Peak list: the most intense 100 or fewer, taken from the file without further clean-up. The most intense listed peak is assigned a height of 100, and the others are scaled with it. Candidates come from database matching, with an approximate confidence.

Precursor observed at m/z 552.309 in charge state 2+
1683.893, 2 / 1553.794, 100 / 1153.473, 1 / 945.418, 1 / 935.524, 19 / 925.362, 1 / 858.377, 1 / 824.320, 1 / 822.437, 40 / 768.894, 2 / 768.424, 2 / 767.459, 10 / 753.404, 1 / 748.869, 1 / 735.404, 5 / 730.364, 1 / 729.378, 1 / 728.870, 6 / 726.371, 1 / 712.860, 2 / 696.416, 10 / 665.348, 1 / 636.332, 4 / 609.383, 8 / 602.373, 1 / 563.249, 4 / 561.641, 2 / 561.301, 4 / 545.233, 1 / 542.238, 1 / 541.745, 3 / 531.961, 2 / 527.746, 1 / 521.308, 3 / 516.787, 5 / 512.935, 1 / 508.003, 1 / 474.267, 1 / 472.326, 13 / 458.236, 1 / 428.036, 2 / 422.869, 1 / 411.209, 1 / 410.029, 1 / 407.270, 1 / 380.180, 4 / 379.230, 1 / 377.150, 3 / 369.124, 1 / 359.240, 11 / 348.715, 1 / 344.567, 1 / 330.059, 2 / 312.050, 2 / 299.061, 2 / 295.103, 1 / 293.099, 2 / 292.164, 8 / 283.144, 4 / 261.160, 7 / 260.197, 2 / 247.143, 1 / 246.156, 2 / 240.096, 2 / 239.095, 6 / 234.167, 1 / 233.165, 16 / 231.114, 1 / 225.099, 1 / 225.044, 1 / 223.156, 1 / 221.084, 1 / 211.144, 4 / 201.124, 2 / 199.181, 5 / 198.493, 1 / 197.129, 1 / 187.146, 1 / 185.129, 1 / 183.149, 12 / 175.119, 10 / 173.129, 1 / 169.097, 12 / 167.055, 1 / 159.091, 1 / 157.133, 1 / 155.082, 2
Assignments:
  260.197 y2 +LK
  407.270 y3 +F
  521.308 y4 +N
  636.332 y5 +D
  735.404 y6 +V
  822.437 y7 +S
  935.524 y8 +I
  516.787 y9++ +P
  169.097 b2 +AP
Leading candidate: APISVDNFLK
Probability: 99%
Other possibilities: none
Mods: none
Monoisotopic mass: 1102.6023 Da
Intensity explained: 23%
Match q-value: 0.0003
Neutral mass: 1102.603 Da
Stretches of unproven order: L9-K10

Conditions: Enzyme used for proteolysis: trypsin.